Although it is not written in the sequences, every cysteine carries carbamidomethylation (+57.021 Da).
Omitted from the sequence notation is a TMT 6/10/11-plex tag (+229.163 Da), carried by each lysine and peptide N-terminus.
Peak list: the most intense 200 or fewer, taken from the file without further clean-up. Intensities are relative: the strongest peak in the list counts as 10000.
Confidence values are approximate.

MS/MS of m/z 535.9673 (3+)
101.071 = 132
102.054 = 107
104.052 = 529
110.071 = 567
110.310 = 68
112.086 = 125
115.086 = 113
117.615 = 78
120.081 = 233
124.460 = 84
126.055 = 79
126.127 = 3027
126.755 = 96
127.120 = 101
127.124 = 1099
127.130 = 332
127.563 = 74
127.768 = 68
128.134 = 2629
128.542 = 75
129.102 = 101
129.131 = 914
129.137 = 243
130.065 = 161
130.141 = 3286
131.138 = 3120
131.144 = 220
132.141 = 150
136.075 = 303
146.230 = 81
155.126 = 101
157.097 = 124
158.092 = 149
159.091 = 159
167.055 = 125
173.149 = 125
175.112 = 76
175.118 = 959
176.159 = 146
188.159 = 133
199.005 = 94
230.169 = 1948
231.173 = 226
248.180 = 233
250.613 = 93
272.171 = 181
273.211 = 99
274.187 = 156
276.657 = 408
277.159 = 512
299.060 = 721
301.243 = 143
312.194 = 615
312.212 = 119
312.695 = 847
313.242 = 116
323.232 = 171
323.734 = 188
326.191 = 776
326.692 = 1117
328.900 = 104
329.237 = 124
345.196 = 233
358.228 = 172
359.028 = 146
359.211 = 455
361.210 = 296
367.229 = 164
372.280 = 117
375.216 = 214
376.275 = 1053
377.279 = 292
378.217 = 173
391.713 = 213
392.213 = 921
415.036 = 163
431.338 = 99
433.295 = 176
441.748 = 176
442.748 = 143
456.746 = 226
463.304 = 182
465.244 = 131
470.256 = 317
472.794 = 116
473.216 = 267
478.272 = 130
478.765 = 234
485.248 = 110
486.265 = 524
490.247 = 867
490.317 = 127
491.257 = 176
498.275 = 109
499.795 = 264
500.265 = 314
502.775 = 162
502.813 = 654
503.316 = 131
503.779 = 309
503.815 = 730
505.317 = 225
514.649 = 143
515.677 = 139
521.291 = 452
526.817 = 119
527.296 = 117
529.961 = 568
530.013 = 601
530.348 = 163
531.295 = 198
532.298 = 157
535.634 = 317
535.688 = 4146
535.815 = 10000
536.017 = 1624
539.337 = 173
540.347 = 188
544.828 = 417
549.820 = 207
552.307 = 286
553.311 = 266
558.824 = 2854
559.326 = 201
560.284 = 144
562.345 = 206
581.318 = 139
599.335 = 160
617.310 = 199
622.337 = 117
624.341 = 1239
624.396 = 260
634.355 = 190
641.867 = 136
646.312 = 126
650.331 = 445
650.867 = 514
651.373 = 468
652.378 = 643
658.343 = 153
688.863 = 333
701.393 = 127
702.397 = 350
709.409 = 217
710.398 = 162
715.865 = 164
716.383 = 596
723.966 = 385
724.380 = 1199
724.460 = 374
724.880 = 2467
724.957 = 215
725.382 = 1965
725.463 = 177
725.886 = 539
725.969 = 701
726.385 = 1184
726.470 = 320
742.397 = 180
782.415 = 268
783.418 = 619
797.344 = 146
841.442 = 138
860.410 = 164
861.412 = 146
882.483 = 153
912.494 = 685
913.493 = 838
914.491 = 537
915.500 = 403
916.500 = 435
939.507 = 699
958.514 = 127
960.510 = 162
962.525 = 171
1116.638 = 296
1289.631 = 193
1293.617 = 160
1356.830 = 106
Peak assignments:
102.054 → imm E
104.052 → imm M
112.086 → imm R-NH3
126.127 → reporter ion
127.120 → reporter ion
127.124 → reporter ion
127.130 → reporter ion
128.134 → reporter ion
129.131 → reporter ion
129.137 → reporter ion
130.141 → reporter ion
131.138 → reporter ion
131.144 → reporter ion
132.141 → reporter ion M+1
158.092 → y1-NH3
175.118 → y1
230.169 → intact tag
231.173 → intact tag M+1
359.211 → b1
473.216 → y4-NH3
490.247 → b2
529.961 → prec-H2O^3
530.348 → internal ATK
549.820 → b6-H2O^2
558.824 → b6^2
559.326 → b6^2 M+1
624.341 → y9^2
641.867 → b8-H2O^2
650.867 → b8^2
651.373 → b8^2 M+1
658.343 → b4
716.383 → b9^2
1116.638 → b6
Candidate: EMPATKPSMR
Probability correct: 95%
PTMs: only the fixed ones | Monoisotopic mass: 1604.8784 Da | Precursor error: +1.0 ppm | Intensity explained: 32% | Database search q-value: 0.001 | Protein's organism: Felis catus | Order not shown by the fragments: P3-A4, T5-K6, P7-S8

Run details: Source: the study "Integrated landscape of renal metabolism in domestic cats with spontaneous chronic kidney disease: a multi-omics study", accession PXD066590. The sample is from Felis catus. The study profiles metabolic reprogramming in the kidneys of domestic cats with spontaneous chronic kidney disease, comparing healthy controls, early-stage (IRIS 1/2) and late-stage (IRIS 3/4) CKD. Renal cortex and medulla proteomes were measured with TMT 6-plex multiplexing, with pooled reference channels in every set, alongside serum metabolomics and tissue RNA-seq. Sample conditions: material: kidney cortex. Digestion: trypsin. Data acquired on Orbitrap Fusion Lumos.